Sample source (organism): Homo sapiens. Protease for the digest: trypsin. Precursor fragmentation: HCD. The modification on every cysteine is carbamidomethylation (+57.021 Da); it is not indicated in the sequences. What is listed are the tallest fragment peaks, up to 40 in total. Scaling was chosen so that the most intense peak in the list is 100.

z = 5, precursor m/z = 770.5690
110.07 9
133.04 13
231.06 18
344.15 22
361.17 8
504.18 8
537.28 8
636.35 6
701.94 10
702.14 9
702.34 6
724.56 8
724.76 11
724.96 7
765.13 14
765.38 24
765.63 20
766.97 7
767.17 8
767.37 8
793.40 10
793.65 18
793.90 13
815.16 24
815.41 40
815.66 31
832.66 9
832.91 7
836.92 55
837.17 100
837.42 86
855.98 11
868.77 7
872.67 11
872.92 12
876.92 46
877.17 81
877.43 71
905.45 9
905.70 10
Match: DDLCSSLSQTHHGQSTDHMAVSRPSVIQHVQSFR selected as M+1 [55%] or another sequence or form [45%]
Neutral mass: 3847.809 Da (M+1 peak)
Ion assignments: 110.07 immonium H; 133.04 immonium C(cam); 231.06 b2; 344.15 b3; 504.18 b4; 537.28 y4; 636.35 y5; 766.97 p-NH3^5+; 767.17 p-NH3^5+ 13C; 767.37 p-NH3^5+ 13C2; 855.98 y15^2+; 868.77 y23^3+